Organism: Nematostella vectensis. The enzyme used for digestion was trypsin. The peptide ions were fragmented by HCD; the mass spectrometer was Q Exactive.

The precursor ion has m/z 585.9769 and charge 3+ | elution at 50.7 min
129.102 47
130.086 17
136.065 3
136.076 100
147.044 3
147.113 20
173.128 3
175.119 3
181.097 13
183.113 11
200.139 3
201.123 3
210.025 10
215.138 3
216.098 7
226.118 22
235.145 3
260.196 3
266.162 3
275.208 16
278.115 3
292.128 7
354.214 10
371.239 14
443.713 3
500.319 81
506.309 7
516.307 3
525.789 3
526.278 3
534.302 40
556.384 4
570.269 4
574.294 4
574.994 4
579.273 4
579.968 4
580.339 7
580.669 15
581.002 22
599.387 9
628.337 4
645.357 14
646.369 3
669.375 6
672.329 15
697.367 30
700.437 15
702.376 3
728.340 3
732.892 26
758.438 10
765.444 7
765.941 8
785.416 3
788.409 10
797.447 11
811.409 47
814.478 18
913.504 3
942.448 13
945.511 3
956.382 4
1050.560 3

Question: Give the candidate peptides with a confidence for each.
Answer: RTLYYNMNTVPQKK (prob. 99%)

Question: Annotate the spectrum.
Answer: 129.102 = y1-H2O, 130.086 = y1-NH3, 136.076 = immonium Y, 147.113 = y1, 173.128 = TV-CO internal, 183.113 = TV-H2O internal, 201.123 = TV internal, 215.138 = TL internal, 216.098 = NT internal, 226.118 = PQ internal, 275.208 = y2, 278.115 = YN internal, 354.214 = b3-NH3, 371.239 = b3, 500.319 = y4, 506.309 = a4, 534.302 = b4, 570.269 = b9-H2O++, 579.273 = b9++, 599.387 = y5, 669.375 = a5, 697.367 = b5, 700.437 = y6, 797.447 = y7-NH3, 811.409 = b6, 814.478 = y7, 942.448 = b7, 945.511 = y8

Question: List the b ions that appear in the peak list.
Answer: b3, b4, b5, b6, b7 and b9.

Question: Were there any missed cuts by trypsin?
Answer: 2, after R1 and K13.

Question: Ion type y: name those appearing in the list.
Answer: y1, y2, y4, y5, y6, y7 and y8.

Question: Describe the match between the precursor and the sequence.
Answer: Since the calculated m/z is 585.9785, the error works out to -2.8 ppm.